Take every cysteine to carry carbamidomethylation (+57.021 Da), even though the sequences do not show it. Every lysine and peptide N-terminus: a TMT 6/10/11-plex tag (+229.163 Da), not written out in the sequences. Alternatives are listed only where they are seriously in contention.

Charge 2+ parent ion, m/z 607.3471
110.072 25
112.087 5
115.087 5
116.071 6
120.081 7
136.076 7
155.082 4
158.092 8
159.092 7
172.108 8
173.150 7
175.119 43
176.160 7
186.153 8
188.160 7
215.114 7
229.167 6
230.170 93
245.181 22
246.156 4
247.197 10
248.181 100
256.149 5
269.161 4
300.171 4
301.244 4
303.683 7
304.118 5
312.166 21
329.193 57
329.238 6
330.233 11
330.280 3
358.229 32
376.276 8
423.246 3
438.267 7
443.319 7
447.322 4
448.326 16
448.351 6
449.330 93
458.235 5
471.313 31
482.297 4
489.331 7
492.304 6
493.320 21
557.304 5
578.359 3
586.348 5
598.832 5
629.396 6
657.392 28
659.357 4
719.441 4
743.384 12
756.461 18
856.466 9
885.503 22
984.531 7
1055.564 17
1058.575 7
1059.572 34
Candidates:
- QLWVEPGR | 99%
Precursor mass error: -1.8 ppm; Bonds covered: 6 of 7
Fragment matches: 112.087 immonium R-NH3 | 158.092 y1-NH3 | 159.092 immonium W | 175.119 y1 | 215.114 y2-NH3 | 230.170 tag ion | 312.166 y3-NH3 | 329.193 y3 | 330.233 a1 | 358.229 b1 | 443.319 a2 | 458.235 y4 | 471.313 b2 | 557.304 y5 | 598.832 p-NH3^2+ | 629.396 a3 | 657.392 b3 | 743.384 y6 | 756.461 b4 | 856.466 y7 | 885.503 b5

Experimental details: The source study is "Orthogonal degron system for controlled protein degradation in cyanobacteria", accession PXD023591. Sample: Synechococcus elongatus PCC 7942 = FACHB-805. Sample details: strain: PCC 7942; method: TMT labelling, nanoLC-MS/MS Q Exactive HF-X, HCD DDA; mixed conditions: uninduced, 2 h induced, 4 h induced degron system (3 replicates each). The digest was prepared with trypsin.